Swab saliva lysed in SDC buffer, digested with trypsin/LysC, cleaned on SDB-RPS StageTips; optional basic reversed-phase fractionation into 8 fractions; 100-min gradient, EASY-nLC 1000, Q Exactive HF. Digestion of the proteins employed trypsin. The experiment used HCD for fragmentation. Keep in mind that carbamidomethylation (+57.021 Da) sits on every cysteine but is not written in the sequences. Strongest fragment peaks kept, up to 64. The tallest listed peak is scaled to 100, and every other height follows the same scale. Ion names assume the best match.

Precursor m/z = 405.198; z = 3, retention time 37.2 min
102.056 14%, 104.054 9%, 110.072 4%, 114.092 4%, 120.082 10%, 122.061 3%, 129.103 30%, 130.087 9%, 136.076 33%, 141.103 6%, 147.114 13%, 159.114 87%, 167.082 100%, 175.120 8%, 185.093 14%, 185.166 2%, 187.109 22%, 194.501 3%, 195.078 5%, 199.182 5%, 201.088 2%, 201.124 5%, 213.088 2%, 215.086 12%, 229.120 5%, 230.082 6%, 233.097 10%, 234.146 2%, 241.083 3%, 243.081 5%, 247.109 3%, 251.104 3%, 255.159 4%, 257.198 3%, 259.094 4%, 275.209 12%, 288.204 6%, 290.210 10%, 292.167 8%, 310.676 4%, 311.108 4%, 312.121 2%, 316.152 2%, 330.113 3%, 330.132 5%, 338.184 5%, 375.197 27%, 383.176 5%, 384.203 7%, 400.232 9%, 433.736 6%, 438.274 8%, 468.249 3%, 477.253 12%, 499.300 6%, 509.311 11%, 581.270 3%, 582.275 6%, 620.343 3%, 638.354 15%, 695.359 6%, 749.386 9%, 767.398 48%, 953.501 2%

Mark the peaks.
- 102.06: a1
- 104.05: Imm-M
- 129.10: y1-H2O
- 130.09: y1-NH3
- 136.08: Imm-Y
- 147.11: y1
- 233.10: a2
- 243.08: b2-H2O
- 255.16: y4++
- 257.20: y2-H2O
- 275.21: y2
- 310.68: y5-H2O++
- 312.12: internal Q(deam)EA-H2O
- 316.15: internal SVQ(deam)
- 330.11: b3-H2O
- 330.13: internal Q(deam)EA
- 375.20: y6-H2O++
- 384.20: y6++
- 433.74: y7++
- 438.27: y3
- 468.25: y8-H2O++
- 477.25: y8++
- 509.31: y4
- 620.34: y5-H2O
- 638.35: y5
- 749.39: y6-H2O
- 767.40: y6
- 953.50: y8

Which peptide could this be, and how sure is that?
EMSVQ(deam)EAYKK
Estimated probability: 99%

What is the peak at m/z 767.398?
At m/z 767.398: y6, corresponding to the last 6 residues (QEAYKK), charge 1+.

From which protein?
Desmoplakin (DSP, P15924), residues 2476 to 2485.